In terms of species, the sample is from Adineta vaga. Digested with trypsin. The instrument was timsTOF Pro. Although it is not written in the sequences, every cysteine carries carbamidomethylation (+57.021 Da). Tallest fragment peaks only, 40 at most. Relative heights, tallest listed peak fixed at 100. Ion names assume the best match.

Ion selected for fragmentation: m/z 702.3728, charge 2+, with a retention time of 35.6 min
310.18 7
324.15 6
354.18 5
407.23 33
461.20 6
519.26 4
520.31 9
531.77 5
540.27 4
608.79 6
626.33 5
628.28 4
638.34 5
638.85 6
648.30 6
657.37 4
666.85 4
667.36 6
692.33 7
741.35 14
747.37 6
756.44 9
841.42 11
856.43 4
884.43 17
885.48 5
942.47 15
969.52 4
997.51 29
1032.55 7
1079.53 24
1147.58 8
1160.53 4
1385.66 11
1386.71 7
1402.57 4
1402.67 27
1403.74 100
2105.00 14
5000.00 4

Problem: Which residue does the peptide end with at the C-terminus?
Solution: K, that is, lysine.

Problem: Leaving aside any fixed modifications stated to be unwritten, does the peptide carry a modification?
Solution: No, there is none to report.

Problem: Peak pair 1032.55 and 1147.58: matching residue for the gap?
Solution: Gap of 115.03 observed, consistent with residue mass 115.03 for aspartate (D).

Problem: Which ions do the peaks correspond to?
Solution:
1403.74  p
407.23  y3
997.51  b9
884.43  b8
520.31  y4
756.44  y6
1147.58  y9
310.18  y2
1032.55  y8
648.30  b6
747.37  b7
638.85  y10^2+ 13C
667.36  y11^2+ 13C
354.18  b4-H2O
638.34  y10^2+
885.48  y7
856.43  a8
519.26  b5
666.85  y11^2+
969.52  a9
657.37  y5

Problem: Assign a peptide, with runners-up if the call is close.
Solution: AGKDFEVHIPYK [99%]

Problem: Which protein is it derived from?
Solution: non-specific serine/threonine protein kinase (EDS130_LOCUS4074, A0A813RT56, Adineta ricciae), residues 2055 to 2066; the same sequence is also encoded elsewhere (other genes: 17).